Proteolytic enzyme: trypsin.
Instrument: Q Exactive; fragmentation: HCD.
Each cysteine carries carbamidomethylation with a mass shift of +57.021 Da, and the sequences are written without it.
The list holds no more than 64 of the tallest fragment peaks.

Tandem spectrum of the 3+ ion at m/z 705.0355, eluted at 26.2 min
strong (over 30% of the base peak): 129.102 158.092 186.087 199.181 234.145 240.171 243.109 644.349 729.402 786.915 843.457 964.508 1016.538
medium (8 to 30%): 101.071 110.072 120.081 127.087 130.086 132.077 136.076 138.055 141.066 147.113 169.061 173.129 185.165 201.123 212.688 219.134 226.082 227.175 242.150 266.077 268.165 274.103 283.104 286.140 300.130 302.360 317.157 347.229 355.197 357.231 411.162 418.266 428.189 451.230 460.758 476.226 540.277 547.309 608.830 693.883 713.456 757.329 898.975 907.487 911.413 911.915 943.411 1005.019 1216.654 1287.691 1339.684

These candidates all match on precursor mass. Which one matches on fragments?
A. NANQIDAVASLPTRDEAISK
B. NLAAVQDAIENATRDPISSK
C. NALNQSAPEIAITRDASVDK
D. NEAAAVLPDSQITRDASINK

A, i.e. NANQIDAVASLPTRDEAISK. Series b and y, matched ions: 19 for A, 2 for B, 4 for C and 1 for D.

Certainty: almost certain, 99%
What each peak is:
786.915,y15^2
158.092,a2
186.087,b2
843.457,y16^2
234.145,y2
1016.538,y9
729.402,y14^2
243.109,int(NQ)
644.349,y12^2
964.508,y18^2
129.102,y1-18
147.113,y1
428.189,b4
693.883,y13^2
1287.691,y12
907.487,y17^2
283.104,b3-17
300.130,b3
898.975,y17-17^2
1216.654,y11
201.123,y4-17^2
242.150,int(QI)
169.061,b2-17
411.162,b4-17
418.266,y4
130.086,y1-17
608.830,y11^2
101.071,Q immonium
286.140,int(DAV)
347.229,y3
547.309,y5